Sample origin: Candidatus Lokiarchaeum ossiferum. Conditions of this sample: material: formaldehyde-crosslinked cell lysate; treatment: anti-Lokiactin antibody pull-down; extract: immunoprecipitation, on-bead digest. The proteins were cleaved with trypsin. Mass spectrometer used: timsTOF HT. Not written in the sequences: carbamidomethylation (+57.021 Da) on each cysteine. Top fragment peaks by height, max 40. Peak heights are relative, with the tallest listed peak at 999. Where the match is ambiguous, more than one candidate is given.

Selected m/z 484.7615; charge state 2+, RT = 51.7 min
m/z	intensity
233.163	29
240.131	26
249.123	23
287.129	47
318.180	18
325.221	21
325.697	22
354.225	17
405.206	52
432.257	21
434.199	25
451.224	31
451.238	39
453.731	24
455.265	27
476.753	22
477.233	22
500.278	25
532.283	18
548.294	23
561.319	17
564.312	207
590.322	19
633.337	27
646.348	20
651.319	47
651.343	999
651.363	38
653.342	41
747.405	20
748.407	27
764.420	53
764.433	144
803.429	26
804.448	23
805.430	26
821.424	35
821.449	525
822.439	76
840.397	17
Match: FGISLFER
Est. probability: 0.99
Modifications: none
Calculated mass: 967.5127 Da
Precursor mass error: -4.4 ppm
Share of listed intensity explained: 72%
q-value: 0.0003
Source protein: Aminopeptidase (NEF87_002582, A0ABY6HVA7)
Residues: 605-612
Peak annotations:
ion	m/z
y5	651.343
y7	821.449
y4	564.312
y6	764.433
b4	405.206
y3	451.224
y5-H2O	633.337
y7-H2O	803.429
y3-NH3	434.199
internal SLFE	477.233
y6-NH3	747.405
b3	318.180